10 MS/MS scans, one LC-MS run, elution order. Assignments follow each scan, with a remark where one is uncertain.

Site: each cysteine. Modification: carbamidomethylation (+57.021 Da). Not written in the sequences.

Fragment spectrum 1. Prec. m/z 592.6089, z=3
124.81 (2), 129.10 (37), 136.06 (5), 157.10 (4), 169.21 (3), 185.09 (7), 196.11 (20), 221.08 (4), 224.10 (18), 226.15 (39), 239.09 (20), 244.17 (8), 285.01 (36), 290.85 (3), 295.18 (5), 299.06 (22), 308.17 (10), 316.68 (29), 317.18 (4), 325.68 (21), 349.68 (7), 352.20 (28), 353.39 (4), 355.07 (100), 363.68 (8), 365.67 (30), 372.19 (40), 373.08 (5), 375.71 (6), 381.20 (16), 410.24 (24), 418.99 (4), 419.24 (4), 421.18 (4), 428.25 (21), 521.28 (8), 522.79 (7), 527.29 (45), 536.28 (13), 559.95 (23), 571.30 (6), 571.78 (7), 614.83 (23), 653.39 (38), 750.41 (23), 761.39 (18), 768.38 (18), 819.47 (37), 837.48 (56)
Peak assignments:
| m/z | ion |
|---|---|
| 653.39 | y6 |
| 129.10 | y1-H2O |
| 819.47 | y8-H3PO4 |
| 352.20 | b4-H3PO4 |
| 410.24 | y4-H2O |
| 559.95 | prec-H3PO4(3+) |
| 614.83 | y12-H3PO4(2+) |
| 428.25 | y4 |
| 224.10 | b3-H3PO4 |
| 761.39 | b8-H3PO4 |
| 381.20 | b8-H3PO4(2+) |
| 536.28 | b6-H3PO4 |
| 244.17 | y2 |
| 571.78 | y10(2+) |
| 522.79 | y10-H3PO4(2+) |
| 157.10 | y3-H2O(2+) |
| 317.18 | b7-H3PO4(2+) |
| 421.18 | b8-H2O(2+) |
Top candidate: GS[Phospho]PKPSPQPS[Phospho]PKPSPK
Confidence: 0.98
Modified residues: phosphorylation on S2 and phosphorylation on S10
Calculated monoisotopic mass: 1774.8056 Da

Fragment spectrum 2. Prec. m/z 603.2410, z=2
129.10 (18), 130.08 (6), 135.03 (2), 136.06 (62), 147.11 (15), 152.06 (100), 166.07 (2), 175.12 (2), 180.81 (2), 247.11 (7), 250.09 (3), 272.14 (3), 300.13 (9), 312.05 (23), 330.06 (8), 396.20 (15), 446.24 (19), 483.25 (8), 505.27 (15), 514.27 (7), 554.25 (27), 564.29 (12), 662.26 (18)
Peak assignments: no ion series assigned
Top candidate: no reliable match

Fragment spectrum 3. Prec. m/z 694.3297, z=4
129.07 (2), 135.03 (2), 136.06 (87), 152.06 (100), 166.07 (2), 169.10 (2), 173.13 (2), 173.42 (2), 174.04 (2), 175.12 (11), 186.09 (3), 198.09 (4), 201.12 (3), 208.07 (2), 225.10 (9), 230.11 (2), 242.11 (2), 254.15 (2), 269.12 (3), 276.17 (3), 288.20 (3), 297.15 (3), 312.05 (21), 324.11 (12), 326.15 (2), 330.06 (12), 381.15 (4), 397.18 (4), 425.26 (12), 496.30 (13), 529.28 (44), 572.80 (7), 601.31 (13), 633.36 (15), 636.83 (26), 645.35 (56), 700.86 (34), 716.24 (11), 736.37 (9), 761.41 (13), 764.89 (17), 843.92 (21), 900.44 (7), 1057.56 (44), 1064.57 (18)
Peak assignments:
| m/z | ion |
|---|---|
| 529.28 | y9(2+) |
| 1057.56 | y9 |
| 700.86 | y14(2+) |
| 636.83 | y12(2+) |
| 843.92 | y18(2+) |
| 764.89 | y16(2+) |
| 633.36 | y5 |
| 601.31 | y11(2+) |
| 496.30 | y4 |
| 761.41 | y6 |
| 425.26 | y3 |
| 175.12 | y1 |
| 716.24 | b7-H2O |
| 225.10 | b2 |
| 736.37 | y15(2+) |
| 572.80 | y10(2+) |
| 381.15 | b4-H3PO4 |
| 288.20 | y2 |
| 186.09 | int GAG |
| 201.12 | int SL |
| 297.15 | int PAQ |
| 169.10 | int PA |
| 173.13 | int SL-CO |
| 230.11 | int TGA |
| 242.11 | int GSP |
| 129.07 | int GA |
Top candidate: SHSS[Phospho]PASLQLGTGAGAAGSPAQQHAHLR
Confidence: 0.70
Could also be: SHS[Phospho]SPASLQLGTGAGAAGSPAQQHAHLR, 0.25; SHSSPAS[Phospho]LQLGTGAGAAGSPAQQHAHLR, 0.05

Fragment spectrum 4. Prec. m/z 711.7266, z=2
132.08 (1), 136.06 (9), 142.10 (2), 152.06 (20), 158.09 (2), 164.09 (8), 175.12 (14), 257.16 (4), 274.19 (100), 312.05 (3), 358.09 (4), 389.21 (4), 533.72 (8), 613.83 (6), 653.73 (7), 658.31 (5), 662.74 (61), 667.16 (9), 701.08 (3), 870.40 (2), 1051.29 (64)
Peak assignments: no ion series assigned
Top candidate: not identified

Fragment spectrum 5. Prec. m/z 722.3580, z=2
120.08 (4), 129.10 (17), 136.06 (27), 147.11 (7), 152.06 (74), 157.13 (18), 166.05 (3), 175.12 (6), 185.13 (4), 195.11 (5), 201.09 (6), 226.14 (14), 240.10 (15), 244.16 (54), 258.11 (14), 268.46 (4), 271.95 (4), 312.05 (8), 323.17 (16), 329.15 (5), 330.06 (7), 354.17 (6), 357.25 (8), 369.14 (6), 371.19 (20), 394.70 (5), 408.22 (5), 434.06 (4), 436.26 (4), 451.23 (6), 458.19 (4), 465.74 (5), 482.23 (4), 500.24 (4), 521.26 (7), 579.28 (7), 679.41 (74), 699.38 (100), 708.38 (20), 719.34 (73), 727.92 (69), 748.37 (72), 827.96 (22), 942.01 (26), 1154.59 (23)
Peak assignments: no ion series assigned
Top candidate: unassigned

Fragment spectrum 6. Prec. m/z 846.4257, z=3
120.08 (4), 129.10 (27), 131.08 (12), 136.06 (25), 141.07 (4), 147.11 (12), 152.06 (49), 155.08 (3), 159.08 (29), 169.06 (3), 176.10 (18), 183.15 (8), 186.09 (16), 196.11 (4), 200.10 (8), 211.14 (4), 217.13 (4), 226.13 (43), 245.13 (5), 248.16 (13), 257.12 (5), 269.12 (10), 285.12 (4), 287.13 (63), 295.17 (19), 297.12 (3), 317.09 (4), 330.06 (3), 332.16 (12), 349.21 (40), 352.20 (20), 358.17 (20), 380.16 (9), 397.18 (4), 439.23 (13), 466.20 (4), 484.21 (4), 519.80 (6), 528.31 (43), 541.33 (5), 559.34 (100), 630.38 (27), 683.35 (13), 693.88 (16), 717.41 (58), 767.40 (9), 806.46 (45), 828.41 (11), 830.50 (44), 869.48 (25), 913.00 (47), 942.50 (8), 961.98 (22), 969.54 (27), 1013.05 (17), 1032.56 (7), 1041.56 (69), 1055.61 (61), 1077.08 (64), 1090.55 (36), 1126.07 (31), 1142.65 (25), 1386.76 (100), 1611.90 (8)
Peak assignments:
| m/z | ion |
|---|---|
| 559.34 | y5 |
| 1386.76 | y13 |
| 1041.56 | y21-H3PO4(2+) |
| 1077.08 | y22-H3PO4(2+) |
| 287.13 | b3 |
| 1055.61 | y10 |
| 717.41 | y7 |
| 913.00 | y18-H3PO4(2+) |
| 806.46 | y15(2+) |
| 830.50 | y8 |
| 528.31 | y10(2+) |
| 349.21 | y3 |
| 1090.55 | y21(2+) |
| 1126.07 | y22(2+) |
| 159.08 | b2 |
| 630.38 | y6 |
| 969.54 | y19-H3PO4(2+) |
| 129.10 | y1-H2O |
| 869.48 | y17-H3PO4(2+) |
| 1142.65 | y11 |
| 961.98 | y18(2+) |
| 358.17 | b4 |
| 1013.05 | y20-H3PO4(2+) |
| 693.88 | y13(2+) |
| 186.09 | int GQ |
| 248.16 | y2 |
| 332.16 | int PFS |
| 147.11 | y1 |
| 131.08 | a2 |
| 269.12 | b3-H2O |
| 183.15 | int PI-CO |
| 1611.90 | y15 |
| 200.10 | int QA |
| 519.80 | y10-NH3(2+) |
| 257.12 | int GQA |
| 541.33 | y5-H2O |
| 245.13 | int PF |
| 217.13 | int PF-CO |
| 397.18 | b5-H2O |
| 120.08 | Imm-F |
| 211.14 | int PI |
| 484.21 | b6-H2O |
| 141.07 | b2-H2O |
Top candidate: TGQAGSLSGS[Phospho]PKPFSPQLSAPITTK
Confidence: 0.90
Could also be: TGQAGSLS[Phospho]GSPKPFSPQLSAPITTK, 0.05
Modified residues: phosphorylation on S10
Calculated monoisotopic mass: 2536.2574 Da

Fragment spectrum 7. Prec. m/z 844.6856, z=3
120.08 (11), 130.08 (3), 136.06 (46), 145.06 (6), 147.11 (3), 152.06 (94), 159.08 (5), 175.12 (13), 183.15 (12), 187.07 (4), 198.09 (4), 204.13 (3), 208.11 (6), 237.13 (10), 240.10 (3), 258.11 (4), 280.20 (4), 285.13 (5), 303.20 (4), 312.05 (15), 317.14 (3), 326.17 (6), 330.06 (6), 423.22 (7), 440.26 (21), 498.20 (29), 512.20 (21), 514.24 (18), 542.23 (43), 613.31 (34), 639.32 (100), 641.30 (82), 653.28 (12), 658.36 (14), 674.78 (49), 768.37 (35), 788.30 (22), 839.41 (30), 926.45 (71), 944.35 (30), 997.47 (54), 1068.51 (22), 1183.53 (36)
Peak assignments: no ion series assigned
Top candidate: unassigned

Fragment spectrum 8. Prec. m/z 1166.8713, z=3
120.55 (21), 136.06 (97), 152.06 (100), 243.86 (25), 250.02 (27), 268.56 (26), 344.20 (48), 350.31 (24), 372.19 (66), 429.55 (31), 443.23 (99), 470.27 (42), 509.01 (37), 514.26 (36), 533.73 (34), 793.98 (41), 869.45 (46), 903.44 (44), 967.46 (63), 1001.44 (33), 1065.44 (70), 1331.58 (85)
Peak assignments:
| m/z | ion |
|---|---|
| 443.23 | b4 |
| 1065.44 | y9 |
| 372.19 | b3 |
| 967.46 | y9-H3PO4 |
| 869.45 | b8 |
| 470.27 | y4 |
| 514.26 | b5 |
| 1001.44 | y9-CH4SO |
Top candidate: [Gln->pyro-Glu]-QFIAAQNLGPASGHGTPASSPSSSSLPSPM[Oxidation]S[Phospho]PTPR
Confidence: 0.35
Could also be: [Gln->pyro-Glu]-QFIAAQNLGPASGHGTPASSPSSSSLPS[Phospho]PM[Oxidation]SPTPR, 0.20; something else, 0.45

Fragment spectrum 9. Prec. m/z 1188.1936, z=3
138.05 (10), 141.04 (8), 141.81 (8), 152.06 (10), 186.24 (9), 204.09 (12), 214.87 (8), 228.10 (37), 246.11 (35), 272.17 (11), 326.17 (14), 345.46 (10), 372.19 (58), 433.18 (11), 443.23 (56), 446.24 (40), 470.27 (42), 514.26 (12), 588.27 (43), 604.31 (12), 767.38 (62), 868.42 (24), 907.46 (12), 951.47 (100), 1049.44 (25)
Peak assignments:
| m/z | ion |
|---|---|
| 951.47 | y9-H3PO4 |
| 767.38 | y7-H3PO4 |
| 372.19 | b3 |
| 443.23 | b4 |
| 470.27 | y4 |
| 228.10 | int ASS-H2O |
| 246.11 | int ASS |
| 1049.44 | y9 |
| 514.26 | b5 |
| 272.17 | y2 |
| 433.18 | y7(2+) |
Top candidate: [Gln->pyro-Glu]-QFIAAQNLGPASGHGT[Phospho]PASSPSSSSLPSPMS[Phospho]PTPR
Confidence: 0.15
Could also be: [Gln->pyro-Glu]-QFIAAQNLGPASGHGTPASS[Phospho]PSSSSLPSPMS[Phospho]PTPR, 0.10; [Gln->pyro-Glu]-QFIAAQNLGPAS[Phospho]GHGTPASSPSSSSLPSPMS[Phospho]PTPR, 0.05; something else, 0.70

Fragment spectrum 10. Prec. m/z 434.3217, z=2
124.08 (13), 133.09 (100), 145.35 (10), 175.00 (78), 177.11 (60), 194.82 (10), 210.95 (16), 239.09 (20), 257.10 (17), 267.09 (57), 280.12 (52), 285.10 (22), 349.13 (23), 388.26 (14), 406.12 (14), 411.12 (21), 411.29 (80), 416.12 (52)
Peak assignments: no ion series assigned
Top candidate: unassigned

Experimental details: The sample originates from Homo sapiens. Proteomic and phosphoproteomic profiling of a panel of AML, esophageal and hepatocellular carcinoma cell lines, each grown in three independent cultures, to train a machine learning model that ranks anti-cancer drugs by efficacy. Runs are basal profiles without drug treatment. Conditions of this sample: material: cancer cell line. The proteins underwent trypsin digestion. The mass spectrometer was Q Exactive Plus.